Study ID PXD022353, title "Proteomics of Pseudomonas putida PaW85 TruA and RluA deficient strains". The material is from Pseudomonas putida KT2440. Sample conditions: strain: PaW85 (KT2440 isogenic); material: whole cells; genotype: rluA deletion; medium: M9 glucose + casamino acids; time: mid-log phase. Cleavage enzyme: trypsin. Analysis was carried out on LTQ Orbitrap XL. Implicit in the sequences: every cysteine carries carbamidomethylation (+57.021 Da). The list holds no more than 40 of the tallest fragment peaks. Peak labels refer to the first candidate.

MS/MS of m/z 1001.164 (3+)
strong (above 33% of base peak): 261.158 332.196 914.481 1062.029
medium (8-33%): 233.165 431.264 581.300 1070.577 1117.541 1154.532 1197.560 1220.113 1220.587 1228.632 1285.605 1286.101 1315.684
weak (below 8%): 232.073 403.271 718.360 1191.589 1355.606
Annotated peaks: {"a2": 233.165, "b2": 261.158, "b3": 332.196, "a4": 403.271, "b4": 431.264, "y5": 581.300, "y6": 718.360, "y8": 914.481, "y20++": 1062.029, "y10": 1070.577, "y21-H2O++": 1117.541, "y23++": 1220.587, "y12": 1228.632, "y24++": 1286.101, "y13": 1315.684}
Matches:
1. LFAVMGMEPVGYYDLSSAGVPVHSTAFR (fair, 75%)
2. LFAVMGMQPVGYYDLSSAGVPVHSTAFR via the M+1 peak (speculative, 10%)
Different peptides fit this precursor.
Observed mass: 3000.470 Da